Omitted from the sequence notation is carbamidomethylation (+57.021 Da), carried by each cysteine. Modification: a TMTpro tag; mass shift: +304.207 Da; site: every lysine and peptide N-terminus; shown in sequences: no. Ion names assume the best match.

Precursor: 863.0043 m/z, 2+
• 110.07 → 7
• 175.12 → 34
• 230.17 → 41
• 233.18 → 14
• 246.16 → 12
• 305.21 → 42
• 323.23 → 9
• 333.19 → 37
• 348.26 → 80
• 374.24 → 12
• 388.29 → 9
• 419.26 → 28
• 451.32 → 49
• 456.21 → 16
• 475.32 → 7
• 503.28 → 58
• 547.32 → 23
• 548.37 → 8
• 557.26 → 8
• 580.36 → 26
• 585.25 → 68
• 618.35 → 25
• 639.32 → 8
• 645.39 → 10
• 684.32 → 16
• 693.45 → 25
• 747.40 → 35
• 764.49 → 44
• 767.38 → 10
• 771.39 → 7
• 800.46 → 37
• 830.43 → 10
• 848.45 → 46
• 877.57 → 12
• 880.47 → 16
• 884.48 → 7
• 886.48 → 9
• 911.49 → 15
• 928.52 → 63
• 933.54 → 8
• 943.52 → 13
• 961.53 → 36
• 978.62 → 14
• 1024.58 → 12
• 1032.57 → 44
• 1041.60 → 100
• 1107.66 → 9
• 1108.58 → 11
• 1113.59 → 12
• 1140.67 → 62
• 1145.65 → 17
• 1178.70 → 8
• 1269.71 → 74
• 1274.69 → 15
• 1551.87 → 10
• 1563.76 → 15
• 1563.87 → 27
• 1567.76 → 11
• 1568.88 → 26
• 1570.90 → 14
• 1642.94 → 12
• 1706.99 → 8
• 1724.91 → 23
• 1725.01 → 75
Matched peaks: 451.32 -> y1 +K | 580.36 -> y2 +E | 693.45 -> y3 +L | 764.49 -> y4 +A | 877.57 -> y5 +I | 978.62 -> y6 +T | 1107.66 -> y7 +E | 1178.70 -> y8 +A | 419.26 -> b1 +N | 547.32 -> b2 +Q | 618.35 -> b3 +A | 747.40 -> b4 +E | 848.45 -> b5 +T | 961.53 -> b6 +I | 1032.57 -> b7 +A | 1145.65 -> b8 +L | 1274.69 -> b9 +E | 830.43 -> b5-H2O | 943.52 -> b6-H2O | 933.54 -> a6 | 1725.01 -> precursor | 305.21 -> cleaved tag
Assignment: NQAETIALEK
Confidence: 99%
Share of listed intensity explained: 37%; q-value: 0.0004; Taxon: Homo sapiens; Precursor neutral mass: 1723.994 Da

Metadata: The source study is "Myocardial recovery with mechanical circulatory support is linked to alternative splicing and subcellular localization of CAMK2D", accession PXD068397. Species sampled: Homo sapiens. The digest was prepared with trypsin. The mass spectrometer was Q Exactive HF-X. The peak lists were processed by MaxQuant, which moves fragments of known charge to their 1+ m/z.